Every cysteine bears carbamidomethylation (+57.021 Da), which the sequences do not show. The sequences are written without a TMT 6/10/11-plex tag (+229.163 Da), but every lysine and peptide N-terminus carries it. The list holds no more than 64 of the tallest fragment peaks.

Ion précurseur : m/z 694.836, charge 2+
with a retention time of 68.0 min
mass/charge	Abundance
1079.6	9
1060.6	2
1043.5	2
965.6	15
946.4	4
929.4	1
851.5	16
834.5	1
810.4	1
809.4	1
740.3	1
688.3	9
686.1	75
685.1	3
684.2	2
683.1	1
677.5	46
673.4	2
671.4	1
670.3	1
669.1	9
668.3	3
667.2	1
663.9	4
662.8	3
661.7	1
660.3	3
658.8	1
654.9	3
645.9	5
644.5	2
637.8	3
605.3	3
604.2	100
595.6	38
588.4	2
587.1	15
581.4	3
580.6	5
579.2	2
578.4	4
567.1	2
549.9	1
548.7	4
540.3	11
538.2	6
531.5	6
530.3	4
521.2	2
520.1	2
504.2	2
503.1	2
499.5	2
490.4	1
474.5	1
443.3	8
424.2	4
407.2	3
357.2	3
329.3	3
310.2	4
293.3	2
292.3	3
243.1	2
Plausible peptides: {"VNSGTYNNQY": "99%"}
Calculated monoisotopic mass: 1387.6571 Da | Intensity explained: 34% | Cleavages seen: 7 of 9 | Organism: Paratrimastix pyriformis | Order taken from the database: G4-T5, Q9-Y10
What each peak is:
y2 +QY 310.2
y3 +N 424.2
y4 +N 538.2
y8 946.4
y9 +N 1060.6
b1 +V 329.3
b2 +N 443.3
b3 +S 530.3
b5 +GT 688.3
b6 +Y 851.5
b7 +N 965.6
b8 +N 1079.6
y3-17 407.2
y4-17 521.2
y5-17 684.2
precursor-18^2 686.1

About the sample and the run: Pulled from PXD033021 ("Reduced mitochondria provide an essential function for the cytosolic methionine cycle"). The origin of the sample is Paratrimastix pyriformis. The sample: material: cells; tmt channels: differential centrifugation subcellular fractions (LOPIT). Digestion protease: trypsin. Note that the data were acquired on Orbitrap Fusion with CID fragmentation. Expect fragment mass errors of up to 0.5 m/z.